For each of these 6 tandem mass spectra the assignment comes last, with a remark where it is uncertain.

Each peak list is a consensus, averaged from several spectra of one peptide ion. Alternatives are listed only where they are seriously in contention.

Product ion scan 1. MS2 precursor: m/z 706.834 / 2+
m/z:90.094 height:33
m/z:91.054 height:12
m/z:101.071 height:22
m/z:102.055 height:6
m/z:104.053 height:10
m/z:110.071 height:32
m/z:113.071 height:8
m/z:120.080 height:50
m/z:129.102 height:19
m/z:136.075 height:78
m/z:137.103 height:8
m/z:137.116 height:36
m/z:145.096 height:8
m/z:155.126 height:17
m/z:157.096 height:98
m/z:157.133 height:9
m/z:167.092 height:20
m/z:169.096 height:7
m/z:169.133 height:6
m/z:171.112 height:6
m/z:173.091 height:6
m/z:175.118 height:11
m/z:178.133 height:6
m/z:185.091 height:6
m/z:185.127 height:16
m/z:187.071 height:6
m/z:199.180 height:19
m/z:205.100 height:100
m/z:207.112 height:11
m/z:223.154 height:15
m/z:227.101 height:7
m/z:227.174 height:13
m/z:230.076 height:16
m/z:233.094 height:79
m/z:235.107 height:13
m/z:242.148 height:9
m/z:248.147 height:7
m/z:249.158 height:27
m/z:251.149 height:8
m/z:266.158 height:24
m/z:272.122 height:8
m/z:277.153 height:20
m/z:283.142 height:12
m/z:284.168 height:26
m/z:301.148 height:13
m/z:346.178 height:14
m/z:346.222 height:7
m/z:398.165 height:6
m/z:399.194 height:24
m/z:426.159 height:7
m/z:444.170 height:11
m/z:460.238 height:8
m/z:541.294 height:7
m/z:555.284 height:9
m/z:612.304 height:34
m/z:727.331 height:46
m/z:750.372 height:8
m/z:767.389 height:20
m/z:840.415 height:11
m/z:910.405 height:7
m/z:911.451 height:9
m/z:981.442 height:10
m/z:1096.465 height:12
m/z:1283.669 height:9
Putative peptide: TMLYAIN[Deamidated]GGVDEK[Deamidated], 0.60; alternatively something else, 0.40
Marked peaks:
m/z:90.094 height:33 ion:none
m/z:91.054 height:12 ion:none
m/z:101.071 height:22 ion:none
m/z:102.055 height:6 ion:immonium E
m/z:104.053 height:10 ion:immonium M
m/z:110.071 height:32 ion:none
m/z:113.071 height:8 ion:none
m/z:120.080 height:50 ion:none
m/z:129.102 height:19 ion:none
m/z:136.075 height:78 ion:immonium Y
m/z:137.103 height:8 ion:none
m/z:137.116 height:36 ion:none
m/z:145.096 height:8 ion:none
m/z:155.126 height:17 ion:none
m/z:157.096 height:98 ion:none
m/z:157.133 height:9 ion:none
m/z:167.092 height:20 ion:none
m/z:169.096 height:7 ion:none
m/z:169.133 height:6 ion:none
m/z:171.112 height:6 ion:none
m/z:173.091 height:6 ion:none
m/z:175.118 height:11 ion:none
m/z:178.133 height:6 ion:none
m/z:185.091 height:6 ion:none
m/z:185.127 height:16 ion:none
m/z:187.071 height:6 ion:none
m/z:199.180 height:19 ion:none
m/z:205.100 height:100 ion:a2
m/z:207.112 height:11 ion:none
m/z:223.154 height:15 ion:none
m/z:227.101 height:7 ion:none
m/z:227.174 height:13 ion:none
m/z:230.076 height:16 ion:int. N[Deamidated]GG
m/z:233.094 height:79 ion:b2
m/z:235.107 height:13 ion:none
m/z:242.148 height:9 ion:none
m/z:248.147 height:7 ion:none
m/z:249.158 height:27 ion:none
m/z:251.149 height:8 ion:none
m/z:266.158 height:24 ion:none
m/z:272.122 height:8 ion:int. GVD
m/z:277.153 height:20 ion:none
m/z:283.142 height:12 ion:none
m/z:284.168 height:26 ion:none
m/z:301.148 height:13 ion:none
m/z:346.178 height:14 ion:b3
m/z:346.222 height:7 ion:none
m/z:398.165 height:6 ion:none
m/z:399.194 height:24 ion:none
m/z:426.159 height:7 ion:none
m/z:444.170 height:11 ion:none
m/z:460.238 height:8 ion:none
m/z:541.294 height:7 ion:none
m/z:555.284 height:9 ion:none
m/z:612.304 height:34 ion:none
m/z:727.331 height:46 ion:none
m/z:750.372 height:8 ion:none
m/z:767.389 height:20 ion:none
m/z:840.415 height:11 ion:none
m/z:910.405 height:7 ion:none
m/z:911.451 height:9 ion:none
m/z:981.442 height:10 ion:none
m/z:1096.465 height:12 ion:none
m/z:1283.669 height:9 ion:none

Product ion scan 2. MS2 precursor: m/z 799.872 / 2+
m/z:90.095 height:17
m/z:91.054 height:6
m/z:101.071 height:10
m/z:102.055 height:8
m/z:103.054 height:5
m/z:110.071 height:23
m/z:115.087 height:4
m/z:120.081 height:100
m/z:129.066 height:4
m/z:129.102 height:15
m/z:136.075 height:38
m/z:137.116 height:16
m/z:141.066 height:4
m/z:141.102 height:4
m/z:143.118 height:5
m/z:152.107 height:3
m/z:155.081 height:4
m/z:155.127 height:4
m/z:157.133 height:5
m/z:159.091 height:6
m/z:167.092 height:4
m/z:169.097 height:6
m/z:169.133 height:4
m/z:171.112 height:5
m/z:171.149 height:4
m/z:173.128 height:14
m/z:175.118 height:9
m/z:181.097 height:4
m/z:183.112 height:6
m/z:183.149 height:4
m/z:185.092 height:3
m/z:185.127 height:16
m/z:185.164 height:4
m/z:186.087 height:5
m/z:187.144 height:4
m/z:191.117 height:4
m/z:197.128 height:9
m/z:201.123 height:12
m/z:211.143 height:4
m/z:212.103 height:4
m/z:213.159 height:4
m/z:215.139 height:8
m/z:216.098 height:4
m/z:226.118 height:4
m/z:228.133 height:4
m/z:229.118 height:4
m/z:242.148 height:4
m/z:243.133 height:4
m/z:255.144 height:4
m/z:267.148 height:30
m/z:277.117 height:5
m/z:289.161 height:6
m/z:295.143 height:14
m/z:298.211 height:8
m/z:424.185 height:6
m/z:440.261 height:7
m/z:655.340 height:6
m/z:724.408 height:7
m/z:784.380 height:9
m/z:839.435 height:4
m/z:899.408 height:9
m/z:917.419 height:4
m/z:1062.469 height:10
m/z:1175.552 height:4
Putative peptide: FFELYDENNELR[Label:13C(6)15N(4)], 0.99
Formula: C66[13C]6H101N13[15N]4O24
Matched intensity: 48%
Protein match: Oligopeptidase A (prlC, P27298)
Protein's organism: Escherichia coli
Marked peaks:
m/z:90.095 height:17 ion:none
m/z:91.054 height:6 ion:none
m/z:101.071 height:10 ion:none
m/z:102.055 height:8 ion:immonium E
m/z:103.054 height:5 ion:none
m/z:110.071 height:23 ion:none
m/z:115.087 height:4 ion:none
m/z:120.081 height:100 ion:immonium F
m/z:129.066 height:4 ion:none
m/z:129.102 height:15 ion:none
m/z:136.075 height:38 ion:immonium Y
m/z:137.116 height:16 ion:none
m/z:141.066 height:4 ion:none
m/z:141.102 height:4 ion:none
m/z:143.118 height:5 ion:none
m/z:152.107 height:3 ion:none
m/z:155.081 height:4 ion:none
m/z:155.127 height:4 ion:none
m/z:157.133 height:5 ion:none
m/z:159.091 height:6 ion:none
m/z:167.092 height:4 ion:none
m/z:169.097 height:6 ion:none
m/z:169.133 height:4 ion:none
m/z:171.112 height:5 ion:none
m/z:171.149 height:4 ion:none
m/z:173.128 height:14 ion:none
m/z:175.118 height:9 ion:none
m/z:181.097 height:4 ion:none
m/z:183.112 height:6 ion:none
m/z:183.149 height:4 ion:none
m/z:185.092 height:3 ion:none
m/z:185.127 height:16 ion:y1
m/z:185.164 height:4 ion:none
m/z:186.087 height:5 ion:none
m/z:187.144 height:4 ion:none
m/z:191.117 height:4 ion:none
m/z:197.128 height:9 ion:none
m/z:201.123 height:12 ion:none
m/z:211.143 height:4 ion:none
m/z:212.103 height:4 ion:none
m/z:213.159 height:4 ion:none
m/z:215.139 height:8 ion:int. EL-CO
m/z:216.098 height:4 ion:none
m/z:226.118 height:4 ion:none
m/z:228.133 height:4 ion:none
m/z:229.118 height:4 ion:none
m/z:242.148 height:4 ion:none
m/z:243.133 height:4 ion:int. EL
m/z:255.144 height:4 ion:none
m/z:267.148 height:30 ion:a2
m/z:277.117 height:5 ion:int. FE
m/z:289.161 height:6 ion:none
m/z:295.143 height:14 ion:b2
m/z:298.211 height:8 ion:y2
m/z:424.185 height:6 ion:b3
m/z:440.261 height:7 ion:none
m/z:655.340 height:6 ion:y5
m/z:724.408 height:7 ion:none
m/z:784.380 height:9 ion:y6
m/z:839.435 height:4 ion:none
m/z:899.408 height:9 ion:y7
m/z:917.419 height:4 ion:none
m/z:1062.469 height:10 ion:y8
m/z:1175.552 height:4 ion:y9

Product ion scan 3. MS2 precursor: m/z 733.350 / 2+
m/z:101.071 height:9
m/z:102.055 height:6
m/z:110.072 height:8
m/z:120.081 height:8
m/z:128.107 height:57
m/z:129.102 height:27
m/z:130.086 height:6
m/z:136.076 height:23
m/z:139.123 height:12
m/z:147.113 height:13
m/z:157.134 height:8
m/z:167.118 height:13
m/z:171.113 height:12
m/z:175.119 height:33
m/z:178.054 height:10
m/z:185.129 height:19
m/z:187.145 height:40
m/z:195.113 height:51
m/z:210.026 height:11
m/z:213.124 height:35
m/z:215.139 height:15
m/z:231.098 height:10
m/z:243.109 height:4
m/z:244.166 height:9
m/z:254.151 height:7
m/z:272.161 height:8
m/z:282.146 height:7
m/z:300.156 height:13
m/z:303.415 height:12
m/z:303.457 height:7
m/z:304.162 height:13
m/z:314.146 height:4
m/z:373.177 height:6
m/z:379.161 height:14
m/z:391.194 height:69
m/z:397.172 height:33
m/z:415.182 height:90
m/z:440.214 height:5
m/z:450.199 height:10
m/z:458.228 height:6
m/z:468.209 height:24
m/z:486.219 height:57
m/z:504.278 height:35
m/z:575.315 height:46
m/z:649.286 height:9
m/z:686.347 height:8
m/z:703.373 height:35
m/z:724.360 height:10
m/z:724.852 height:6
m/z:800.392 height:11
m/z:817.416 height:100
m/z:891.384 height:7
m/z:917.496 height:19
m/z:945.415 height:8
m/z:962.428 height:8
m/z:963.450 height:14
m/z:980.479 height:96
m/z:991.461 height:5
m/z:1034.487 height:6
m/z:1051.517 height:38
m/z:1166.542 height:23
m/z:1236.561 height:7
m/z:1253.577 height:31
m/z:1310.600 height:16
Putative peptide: [Acetyl]-IGSDAYNQALSER, 0.99
Formula: C61H96N18O24
Matched intensity: 77%
Marked peaks:
m/z:101.071 height:9 ion:immonium Q
m/z:102.055 height:6 ion:immonium E
m/z:110.072 height:8 ion:none
m/z:120.081 height:8 ion:none
m/z:128.107 height:57 ion:a1
m/z:129.102 height:27 ion:none
m/z:130.086 height:6 ion:none
m/z:136.076 height:23 ion:immonium Y
m/z:139.123 height:12 ion:none
m/z:147.113 height:13 ion:none
m/z:157.134 height:8 ion:none
m/z:167.118 height:13 ion:none
m/z:171.113 height:12 ion:none
m/z:175.119 height:33 ion:y1
m/z:178.054 height:10 ion:none
m/z:185.129 height:19 ion:a2
m/z:187.145 height:40 ion:none
m/z:195.113 height:51 ion:b2-H2O
m/z:210.026 height:11 ion:none
m/z:213.124 height:35 ion:b2
m/z:215.139 height:15 ion:none
m/z:231.098 height:10 ion:none
m/z:243.109 height:4 ion:int. NQ
m/z:244.166 height:9 ion:none
m/z:254.151 height:7 ion:none
m/z:272.161 height:8 ion:a3
m/z:282.146 height:7 ion:b3-H2O
m/z:300.156 height:13 ion:b3
m/z:303.415 height:12 ion:none
m/z:303.457 height:7 ion:none
m/z:304.162 height:13 ion:y2
m/z:314.146 height:4 ion:int. NQA
m/z:373.177 height:6 ion:none
m/z:379.161 height:14 ion:none
m/z:391.194 height:69 ion:y3
m/z:397.172 height:33 ion:b4-H2O
m/z:415.182 height:90 ion:b4
m/z:440.214 height:5 ion:none
m/z:450.199 height:10 ion:none
m/z:458.228 height:6 ion:a5
m/z:468.209 height:24 ion:b5-H2O
m/z:486.219 height:57 ion:b5
m/z:504.278 height:35 ion:y4
m/z:575.315 height:46 ion:y5
m/z:649.286 height:9 ion:b6
m/z:686.347 height:8 ion:y6-NH3
m/z:703.373 height:35 ion:y6
m/z:724.360 height:10 ion:none
m/z:724.852 height:6 ion:none
m/z:800.392 height:11 ion:y7-NH3
m/z:817.416 height:100 ion:y7
m/z:891.384 height:7 ion:b8
m/z:917.496 height:19 ion:none
m/z:945.415 height:8 ion:none
m/z:962.428 height:8 ion:b9
m/z:963.450 height:14 ion:y8-NH3
m/z:980.479 height:96 ion:y8
m/z:991.461 height:5 ion:none
m/z:1034.487 height:6 ion:y9-NH3
m/z:1051.517 height:38 ion:y9
m/z:1166.542 height:23 ion:y10
m/z:1236.561 height:7 ion:y11-NH3
m/z:1253.577 height:31 ion:y11
m/z:1310.600 height:16 ion:y12

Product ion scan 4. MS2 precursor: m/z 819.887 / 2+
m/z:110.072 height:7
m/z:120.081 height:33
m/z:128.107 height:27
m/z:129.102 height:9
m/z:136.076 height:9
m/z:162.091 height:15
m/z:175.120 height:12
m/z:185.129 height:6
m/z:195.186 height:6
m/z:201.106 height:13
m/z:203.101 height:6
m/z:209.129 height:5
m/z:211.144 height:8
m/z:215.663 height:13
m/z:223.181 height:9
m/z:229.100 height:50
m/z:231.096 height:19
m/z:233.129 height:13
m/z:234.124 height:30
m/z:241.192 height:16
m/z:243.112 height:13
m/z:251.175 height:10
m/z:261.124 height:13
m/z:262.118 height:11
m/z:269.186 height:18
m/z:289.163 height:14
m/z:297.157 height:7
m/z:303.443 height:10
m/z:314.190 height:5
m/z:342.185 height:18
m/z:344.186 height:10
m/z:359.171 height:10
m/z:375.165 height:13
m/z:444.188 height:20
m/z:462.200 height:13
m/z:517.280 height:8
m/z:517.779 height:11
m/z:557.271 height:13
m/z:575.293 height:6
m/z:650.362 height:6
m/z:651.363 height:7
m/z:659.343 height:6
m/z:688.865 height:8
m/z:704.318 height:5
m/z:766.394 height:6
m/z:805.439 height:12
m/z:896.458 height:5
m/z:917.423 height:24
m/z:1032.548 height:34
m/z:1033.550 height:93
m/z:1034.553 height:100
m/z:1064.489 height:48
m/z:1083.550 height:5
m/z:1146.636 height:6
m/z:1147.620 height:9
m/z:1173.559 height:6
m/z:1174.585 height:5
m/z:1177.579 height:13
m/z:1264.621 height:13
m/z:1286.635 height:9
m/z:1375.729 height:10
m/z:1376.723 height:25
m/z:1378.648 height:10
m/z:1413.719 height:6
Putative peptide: [Acetyl]-FANSLFVNNWDNR, 0.99
Formula: C74H103N21O22
Matched intensity: 29%
Protein match: Glucose-6-phosphate 1-dehydrogenase (zwf, P0AC53)
Protein's organism: Escherichia coli
Marked peaks:
m/z:110.072 height:7 ion:none
m/z:120.081 height:33 ion:immonium F
m/z:128.107 height:27 ion:none
m/z:129.102 height:9 ion:none
m/z:136.076 height:9 ion:none
m/z:162.091 height:15 ion:a1
m/z:175.120 height:12 ion:y1
m/z:185.129 height:6 ion:none
m/z:195.186 height:6 ion:none
m/z:201.106 height:13 ion:none
m/z:203.101 height:6 ion:none
m/z:209.129 height:5 ion:none
m/z:211.144 height:8 ion:none
m/z:215.663 height:13 ion:none
m/z:223.181 height:9 ion:none
m/z:229.100 height:50 ion:none
m/z:231.096 height:19 ion:none
m/z:233.129 height:13 ion:a2
m/z:234.124 height:30 ion:none
m/z:241.192 height:16 ion:none
m/z:243.112 height:13 ion:b2-H2O
m/z:251.175 height:10 ion:none
m/z:261.124 height:13 ion:b2
m/z:262.118 height:11 ion:none
m/z:269.186 height:18 ion:none
m/z:289.163 height:14 ion:y2
m/z:297.157 height:7 ion:none
m/z:303.443 height:10 ion:none
m/z:314.190 height:5 ion:none
m/z:342.185 height:18 ion:none
m/z:344.186 height:10 ion:none
m/z:359.171 height:10 ion:none
m/z:375.165 height:13 ion:b3
m/z:444.188 height:20 ion:b4-H2O
m/z:462.200 height:13 ion:b4
m/z:517.280 height:8 ion:none
m/z:517.779 height:11 ion:none
m/z:557.271 height:13 ion:b5-H2O
m/z:575.293 height:6 ion:b5
m/z:650.362 height:6 ion:none
m/z:651.363 height:7 ion:none
m/z:659.343 height:6 ion:none
m/z:688.865 height:8 ion:none
m/z:704.318 height:5 ion:y5
m/z:766.394 height:6 ion:none
m/z:805.439 height:12 ion:none
m/z:896.458 height:5 ion:none
m/z:917.423 height:24 ion:y7
m/z:1032.548 height:34 ion:none
m/z:1033.550 height:93 ion:none
m/z:1034.553 height:100 ion:none
m/z:1064.489 height:48 ion:y8
m/z:1083.550 height:5 ion:none
m/z:1146.636 height:6 ion:none
m/z:1147.620 height:9 ion:none
m/z:1173.559 height:6 ion:none
m/z:1174.585 height:5 ion:none
m/z:1177.579 height:13 ion:y9
m/z:1264.621 height:13 ion:y10
m/z:1286.635 height:9 ion:none
m/z:1375.729 height:10 ion:none
m/z:1376.723 height:25 ion:none
m/z:1378.648 height:10 ion:y11
m/z:1413.719 height:6 ion:none

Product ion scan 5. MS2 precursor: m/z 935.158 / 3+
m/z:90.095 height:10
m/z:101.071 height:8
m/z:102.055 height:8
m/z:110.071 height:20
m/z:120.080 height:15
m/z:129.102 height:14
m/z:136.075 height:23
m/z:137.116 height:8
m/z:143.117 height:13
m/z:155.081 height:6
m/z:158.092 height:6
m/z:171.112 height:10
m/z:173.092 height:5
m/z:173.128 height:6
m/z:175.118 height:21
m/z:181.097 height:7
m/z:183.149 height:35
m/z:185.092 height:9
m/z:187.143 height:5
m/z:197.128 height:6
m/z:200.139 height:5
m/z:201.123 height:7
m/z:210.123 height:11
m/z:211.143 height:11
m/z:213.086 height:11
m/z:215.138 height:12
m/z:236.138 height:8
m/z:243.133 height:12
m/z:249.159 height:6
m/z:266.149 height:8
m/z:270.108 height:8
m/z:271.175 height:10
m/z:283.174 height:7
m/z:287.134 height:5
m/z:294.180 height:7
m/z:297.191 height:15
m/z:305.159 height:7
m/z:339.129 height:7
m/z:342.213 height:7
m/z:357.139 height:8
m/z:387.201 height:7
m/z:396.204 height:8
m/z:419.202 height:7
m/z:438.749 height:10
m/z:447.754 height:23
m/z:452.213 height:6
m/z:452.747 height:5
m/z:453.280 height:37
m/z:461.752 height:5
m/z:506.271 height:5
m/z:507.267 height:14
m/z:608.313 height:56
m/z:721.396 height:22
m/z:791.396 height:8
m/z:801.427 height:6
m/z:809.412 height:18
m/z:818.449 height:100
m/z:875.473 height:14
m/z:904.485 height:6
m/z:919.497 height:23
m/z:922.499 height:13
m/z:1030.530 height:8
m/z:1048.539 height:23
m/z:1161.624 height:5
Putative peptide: QLAGMRGLM[Oxidation]AKPDGSIIETPITANFR, 0.60; alternatively QLAGM[Oxidation]RGLMAKPDGSIIETPITANFR, 0.30
These differ only in where the modification sits.
Protein match: DNA-directed RNA polymerase subunit beta' (rpoC, P0A8T7)
Protein's organism: Escherichia coli
Marked peaks (best match):
m/z:90.095 height:10 ion:none
m/z:101.071 height:8 ion:a1
m/z:102.055 height:8 ion:immonium E
m/z:110.071 height:20 ion:none
m/z:120.080 height:15 ion:immonium F
m/z:129.102 height:14 ion:none
m/z:136.075 height:23 ion:none
m/z:137.116 height:8 ion:none
m/z:143.117 height:13 ion:none
m/z:155.081 height:6 ion:none
m/z:158.092 height:6 ion:y1-NH3
m/z:171.112 height:10 ion:none
m/z:173.092 height:5 ion:none
m/z:173.128 height:6 ion:none
m/z:175.118 height:21 ion:y1
m/z:181.097 height:7 ion:none
m/z:183.149 height:35 ion:none
m/z:185.092 height:9 ion:none
m/z:187.143 height:5 ion:none
m/z:197.128 height:6 ion:none
m/z:200.139 height:5 ion:none
m/z:201.123 height:7 ion:none
m/z:210.123 height:11 ion:none
m/z:211.143 height:11 ion:none
m/z:213.086 height:11 ion:none
m/z:215.138 height:12 ion:none
m/z:236.138 height:8 ion:none
m/z:243.133 height:12 ion:none
m/z:249.159 height:6 ion:none
m/z:266.149 height:8 ion:none
m/z:270.108 height:8 ion:int. PDG
m/z:271.175 height:10 ion:none
m/z:283.174 height:7 ion:none
m/z:287.134 height:5 ion:int. TAN
m/z:294.180 height:7 ion:none
m/z:297.191 height:15 ion:int. AKP
m/z:305.159 height:7 ion:y2-NH3
m/z:339.129 height:7 ion:none
m/z:342.213 height:7 ion:none
m/z:357.139 height:8 ion:int. PDGS
m/z:387.201 height:7 ion:none
m/z:396.204 height:8 ion:none
m/z:419.202 height:7 ion:y3-NH3
m/z:438.749 height:10 ion:none
m/z:447.754 height:23 ion:none
m/z:452.213 height:6 ion:none
m/z:452.747 height:5 ion:none
m/z:453.280 height:37 ion:none
m/z:461.752 height:5 ion:none
m/z:506.271 height:5 ion:none
m/z:507.267 height:14 ion:y4
m/z:608.313 height:56 ion:y5
m/z:721.396 height:22 ion:y6
m/z:791.396 height:8 ion:none
m/z:801.427 height:6 ion:y7-NH3
m/z:809.412 height:18 ion:none
m/z:818.449 height:100 ion:y7
m/z:875.473 height:14 ion:none
m/z:904.485 height:6 ion:none
m/z:919.497 height:23 ion:y8
m/z:922.499 height:13 ion:none
m/z:1030.530 height:8 ion:y9-H2O
m/z:1048.539 height:23 ion:y9
m/z:1161.624 height:5 ion:y10

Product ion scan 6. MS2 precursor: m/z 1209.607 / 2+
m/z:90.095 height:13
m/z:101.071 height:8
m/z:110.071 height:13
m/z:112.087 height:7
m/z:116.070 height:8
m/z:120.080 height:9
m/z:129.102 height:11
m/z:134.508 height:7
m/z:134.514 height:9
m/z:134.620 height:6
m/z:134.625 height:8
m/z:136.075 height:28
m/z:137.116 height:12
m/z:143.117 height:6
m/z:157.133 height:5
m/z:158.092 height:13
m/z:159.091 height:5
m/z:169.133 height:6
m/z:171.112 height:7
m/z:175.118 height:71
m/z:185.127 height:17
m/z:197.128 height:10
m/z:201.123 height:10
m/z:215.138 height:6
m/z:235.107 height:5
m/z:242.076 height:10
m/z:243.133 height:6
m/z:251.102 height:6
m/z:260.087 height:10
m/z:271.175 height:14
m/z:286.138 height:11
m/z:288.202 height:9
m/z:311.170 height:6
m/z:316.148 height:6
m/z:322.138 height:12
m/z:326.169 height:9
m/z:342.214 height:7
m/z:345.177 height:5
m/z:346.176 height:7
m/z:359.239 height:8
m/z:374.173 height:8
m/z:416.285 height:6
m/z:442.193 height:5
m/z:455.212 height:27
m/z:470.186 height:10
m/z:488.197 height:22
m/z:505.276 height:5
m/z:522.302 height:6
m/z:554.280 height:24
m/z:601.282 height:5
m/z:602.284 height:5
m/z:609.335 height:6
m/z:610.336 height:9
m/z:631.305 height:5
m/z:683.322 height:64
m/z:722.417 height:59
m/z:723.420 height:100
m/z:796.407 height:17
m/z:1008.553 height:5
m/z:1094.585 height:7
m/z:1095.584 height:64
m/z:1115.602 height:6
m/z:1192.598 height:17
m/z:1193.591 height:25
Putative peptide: AQGLNQGLNM[Oxidation]R[Label:13C(6)15N(4)]DSGLDISYALR, 0.90
Formula: C94[13C]6H166N28[15N]4O35S
Matched intensity: 32%
Protein match: Ketol-acid reductoisomerase (NADP(+)) (ilvC, P05793)
Protein's organism: Escherichia coli
Marked peaks:
m/z:90.095 height:13 ion:none
m/z:101.071 height:8 ion:immonium Q
m/z:110.071 height:13 ion:none
m/z:112.087 height:7 ion:immonium R-NH3
m/z:116.070 height:8 ion:none
m/z:120.080 height:9 ion:none
m/z:129.102 height:11 ion:none
m/z:134.508 height:7 ion:none
m/z:134.514 height:9 ion:none
m/z:134.620 height:6 ion:none
m/z:134.625 height:8 ion:none
m/z:136.075 height:28 ion:immonium Y
m/z:137.116 height:12 ion:none
m/z:143.117 height:6 ion:none
m/z:157.133 height:5 ion:none
m/z:158.092 height:13 ion:y1-NH3
m/z:159.091 height:5 ion:none
m/z:169.133 height:6 ion:none
m/z:171.112 height:7 ion:none
m/z:175.118 height:71 ion:y1
m/z:185.127 height:17 ion:none
m/z:197.128 height:10 ion:none
m/z:201.123 height:10 ion:none
m/z:215.138 height:6 ion:none
m/z:235.107 height:5 ion:none
m/z:242.076 height:10 ion:int. DSG-H2O
m/z:243.133 height:6 ion:none
m/z:251.102 height:6 ion:none
m/z:260.087 height:10 ion:int. DSG
m/z:271.175 height:14 ion:y2-NH3
m/z:286.138 height:11 ion:int. GLD
m/z:288.202 height:9 ion:y2
m/z:311.170 height:6 ion:none
m/z:316.148 height:6 ion:int. DIS
m/z:322.138 height:12 ion:int. SYA
m/z:326.169 height:9 ion:none
m/z:342.214 height:7 ion:y3-NH3
m/z:345.177 height:5 ion:none
m/z:346.176 height:7 ion:none
m/z:359.239 height:8 ion:y3
m/z:374.173 height:8 ion:none
m/z:416.285 height:6 ion:none
m/z:442.193 height:5 ion:none
m/z:455.212 height:27 ion:none
m/z:470.186 height:10 ion:none
m/z:488.197 height:22 ion:none
m/z:505.276 height:5 ion:y4-NH3
m/z:522.302 height:6 ion:y4
m/z:554.280 height:24 ion:none
m/z:601.282 height:5 ion:none
m/z:602.284 height:5 ion:none
m/z:609.335 height:6 ion:y5
m/z:610.336 height:9 ion:none
m/z:631.305 height:5 ion:none
m/z:683.322 height:64 ion:none
m/z:722.417 height:59 ion:y6
m/z:723.420 height:100 ion:none
m/z:796.407 height:17 ion:none
m/z:1008.553 height:5 ion:none
m/z:1094.585 height:7 ion:y10
m/z:1095.584 height:64 ion:none
m/z:1115.602 height:6 ion:none
m/z:1192.598 height:17 ion:none
m/z:1193.591 height:25 ion:none

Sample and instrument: The sample was sourced from Escherichia coli. Fragmentation by HCD.